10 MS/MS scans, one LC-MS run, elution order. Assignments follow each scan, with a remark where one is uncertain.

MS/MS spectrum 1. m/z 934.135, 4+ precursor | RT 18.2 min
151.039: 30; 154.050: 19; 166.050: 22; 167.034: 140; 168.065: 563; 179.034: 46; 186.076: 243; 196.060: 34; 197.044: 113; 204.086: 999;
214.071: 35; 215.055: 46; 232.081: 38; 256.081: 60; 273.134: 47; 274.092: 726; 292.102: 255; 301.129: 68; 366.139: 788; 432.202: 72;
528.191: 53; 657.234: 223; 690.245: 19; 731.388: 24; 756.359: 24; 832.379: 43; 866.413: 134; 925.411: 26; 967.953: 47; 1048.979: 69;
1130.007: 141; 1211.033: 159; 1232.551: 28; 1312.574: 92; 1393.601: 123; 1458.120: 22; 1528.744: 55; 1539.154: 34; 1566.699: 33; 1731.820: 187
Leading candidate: unknown

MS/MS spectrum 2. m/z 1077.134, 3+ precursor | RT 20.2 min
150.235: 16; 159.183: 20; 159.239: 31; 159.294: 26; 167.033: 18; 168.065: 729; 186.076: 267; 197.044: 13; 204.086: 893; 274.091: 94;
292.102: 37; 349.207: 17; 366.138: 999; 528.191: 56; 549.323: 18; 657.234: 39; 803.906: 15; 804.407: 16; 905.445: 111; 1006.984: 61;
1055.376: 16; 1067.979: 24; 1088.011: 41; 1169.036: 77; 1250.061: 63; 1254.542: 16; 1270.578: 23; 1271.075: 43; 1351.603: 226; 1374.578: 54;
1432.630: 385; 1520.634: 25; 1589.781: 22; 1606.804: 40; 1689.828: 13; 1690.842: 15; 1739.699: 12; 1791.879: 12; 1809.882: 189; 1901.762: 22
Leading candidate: no confident match

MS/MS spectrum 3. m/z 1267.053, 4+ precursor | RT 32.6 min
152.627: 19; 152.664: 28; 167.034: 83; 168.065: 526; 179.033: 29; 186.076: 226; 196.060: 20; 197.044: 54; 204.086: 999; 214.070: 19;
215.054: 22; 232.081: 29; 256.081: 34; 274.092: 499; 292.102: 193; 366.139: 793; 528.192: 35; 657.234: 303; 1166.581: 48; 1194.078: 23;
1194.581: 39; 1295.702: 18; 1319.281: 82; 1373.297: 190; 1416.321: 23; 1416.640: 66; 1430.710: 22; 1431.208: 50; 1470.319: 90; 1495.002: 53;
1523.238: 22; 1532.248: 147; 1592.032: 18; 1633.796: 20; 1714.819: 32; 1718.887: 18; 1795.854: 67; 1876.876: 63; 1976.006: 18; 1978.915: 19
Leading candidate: none found

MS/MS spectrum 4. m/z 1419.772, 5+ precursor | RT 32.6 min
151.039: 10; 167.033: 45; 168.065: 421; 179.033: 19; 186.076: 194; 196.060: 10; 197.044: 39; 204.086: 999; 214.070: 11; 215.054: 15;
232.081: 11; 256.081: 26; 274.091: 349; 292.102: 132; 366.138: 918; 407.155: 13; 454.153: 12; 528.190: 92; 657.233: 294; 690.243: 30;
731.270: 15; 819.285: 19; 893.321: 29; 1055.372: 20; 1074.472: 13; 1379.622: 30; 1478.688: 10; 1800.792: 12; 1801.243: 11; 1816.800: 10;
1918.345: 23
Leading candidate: no confident match

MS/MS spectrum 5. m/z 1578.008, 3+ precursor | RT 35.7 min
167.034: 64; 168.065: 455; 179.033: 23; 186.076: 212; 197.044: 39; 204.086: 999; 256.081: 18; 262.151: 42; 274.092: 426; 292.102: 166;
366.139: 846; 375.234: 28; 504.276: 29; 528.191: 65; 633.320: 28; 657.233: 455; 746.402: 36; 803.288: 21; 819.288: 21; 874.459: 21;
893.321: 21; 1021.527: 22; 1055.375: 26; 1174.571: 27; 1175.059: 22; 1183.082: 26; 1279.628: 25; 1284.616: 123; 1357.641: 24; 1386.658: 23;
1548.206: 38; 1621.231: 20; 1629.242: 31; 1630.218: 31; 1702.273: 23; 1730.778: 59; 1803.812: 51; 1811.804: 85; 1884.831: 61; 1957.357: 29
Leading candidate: AALAAFNAQNNGSNFQLEEISR carrying about 2367 Da of N-glycan of unsettled composition [0.90]
Labelled peaks:
* 262.151 = y_2
* 375.234 = y_3
* 504.276 = y_4
* 633.320 = y_5
* 746.402 = y_6
* 874.459 = y_7
* 1021.527 = y_8
* 1279.628 = y_11
* 1803.812 = y_16-NH3
* 168.065 = HexNAc-2H2O
* 186.076 = HexNAc-H2O
* 204.086 = HexNAc
* 274.092 = NeuAc-H2O
* 292.102 = NeuAc
* 366.139 = HexHexNAc
* 528.191 = Hex2HexNAc
* 657.233 = HexHexNAcNeuAc
* 1183.082 = Y0++
* 1284.616 = Y1++
* 1548.206 = Y4++
* 1629.242 = Y5++

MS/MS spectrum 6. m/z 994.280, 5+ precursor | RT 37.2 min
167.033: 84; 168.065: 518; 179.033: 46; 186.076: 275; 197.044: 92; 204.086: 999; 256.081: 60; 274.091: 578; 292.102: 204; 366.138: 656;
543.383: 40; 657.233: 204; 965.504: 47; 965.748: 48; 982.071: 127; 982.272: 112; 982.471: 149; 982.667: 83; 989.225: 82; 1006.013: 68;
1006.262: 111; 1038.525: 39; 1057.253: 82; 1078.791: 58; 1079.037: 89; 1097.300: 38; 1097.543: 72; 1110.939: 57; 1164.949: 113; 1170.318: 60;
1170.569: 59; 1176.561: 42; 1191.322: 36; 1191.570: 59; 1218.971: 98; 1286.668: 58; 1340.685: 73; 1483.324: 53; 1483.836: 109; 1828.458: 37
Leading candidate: none found

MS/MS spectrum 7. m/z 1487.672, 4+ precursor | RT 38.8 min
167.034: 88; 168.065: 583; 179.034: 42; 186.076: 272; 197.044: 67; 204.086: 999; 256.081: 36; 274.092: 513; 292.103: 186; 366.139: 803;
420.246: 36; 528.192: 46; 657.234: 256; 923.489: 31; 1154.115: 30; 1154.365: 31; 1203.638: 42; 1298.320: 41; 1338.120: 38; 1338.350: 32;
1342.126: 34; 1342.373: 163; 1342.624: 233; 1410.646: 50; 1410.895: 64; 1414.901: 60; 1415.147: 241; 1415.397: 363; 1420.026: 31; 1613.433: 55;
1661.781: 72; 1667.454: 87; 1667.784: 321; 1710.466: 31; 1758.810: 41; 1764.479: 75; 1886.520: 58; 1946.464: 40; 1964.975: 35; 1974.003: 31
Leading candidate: unidentified

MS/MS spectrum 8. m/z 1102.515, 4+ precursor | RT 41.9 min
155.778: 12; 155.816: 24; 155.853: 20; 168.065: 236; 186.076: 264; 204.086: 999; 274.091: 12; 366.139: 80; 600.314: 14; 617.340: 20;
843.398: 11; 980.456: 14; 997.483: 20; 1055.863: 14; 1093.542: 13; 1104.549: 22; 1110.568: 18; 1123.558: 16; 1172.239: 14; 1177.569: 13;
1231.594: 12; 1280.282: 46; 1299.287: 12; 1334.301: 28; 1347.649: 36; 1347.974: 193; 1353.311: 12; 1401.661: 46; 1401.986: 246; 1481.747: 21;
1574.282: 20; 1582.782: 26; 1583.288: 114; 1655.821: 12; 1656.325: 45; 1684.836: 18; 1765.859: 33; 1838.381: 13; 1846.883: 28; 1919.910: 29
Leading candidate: unknown

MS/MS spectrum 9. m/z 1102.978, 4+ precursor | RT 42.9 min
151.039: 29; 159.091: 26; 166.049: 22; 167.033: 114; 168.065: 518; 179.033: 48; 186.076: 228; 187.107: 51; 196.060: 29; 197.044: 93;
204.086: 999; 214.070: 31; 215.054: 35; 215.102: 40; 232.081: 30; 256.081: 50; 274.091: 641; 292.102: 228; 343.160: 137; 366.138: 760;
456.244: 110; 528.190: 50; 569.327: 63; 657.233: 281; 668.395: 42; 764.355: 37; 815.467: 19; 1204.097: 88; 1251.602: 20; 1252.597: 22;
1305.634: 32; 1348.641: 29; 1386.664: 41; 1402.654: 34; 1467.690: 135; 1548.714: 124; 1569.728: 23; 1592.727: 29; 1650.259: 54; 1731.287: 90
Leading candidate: DVQIIVFPEDGIHGFN(+2204.77)FTR [0.90]
Calculated mass: 4407.8786 Da
Labelled peaks:
* 215.102 = b_2
* 343.160 = b_3
* 456.244 = b_4
* 569.327 = b_5
* 668.395 = b_6
* 815.467 = b_7
* 187.107 = a_2
* 168.065 = HexNAc-2H2O
* 186.076 = HexNAc-H2O
* 204.086 = HexNAc
* 274.091 = NeuAc-H2O
* 292.102 = NeuAc
* 366.138 = HexHexNAc
* 528.190 = Hex2HexNAc
* 657.233 = HexHexNAcNeuAc
* 1204.097 = Y1++
* 1305.634 = Y2++
* 1386.664 = Y3++
* 1467.690 = Y4++
* 1548.714 = Y5++

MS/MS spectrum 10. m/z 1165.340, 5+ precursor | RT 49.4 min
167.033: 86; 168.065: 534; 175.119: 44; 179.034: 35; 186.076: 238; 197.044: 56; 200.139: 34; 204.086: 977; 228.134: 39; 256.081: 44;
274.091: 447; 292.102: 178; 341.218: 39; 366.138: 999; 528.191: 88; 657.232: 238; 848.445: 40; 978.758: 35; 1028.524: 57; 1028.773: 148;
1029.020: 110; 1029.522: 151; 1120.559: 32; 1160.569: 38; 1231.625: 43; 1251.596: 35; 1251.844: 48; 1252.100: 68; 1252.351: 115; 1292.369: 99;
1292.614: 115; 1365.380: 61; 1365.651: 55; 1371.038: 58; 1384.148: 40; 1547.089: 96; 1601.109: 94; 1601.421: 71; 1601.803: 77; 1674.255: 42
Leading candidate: no reliable match

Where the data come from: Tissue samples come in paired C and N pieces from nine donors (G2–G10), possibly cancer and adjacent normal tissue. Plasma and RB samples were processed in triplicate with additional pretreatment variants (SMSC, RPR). Sample conditions: material: plasma. For digestion, trypsin was used. The fragments were produced by HCD.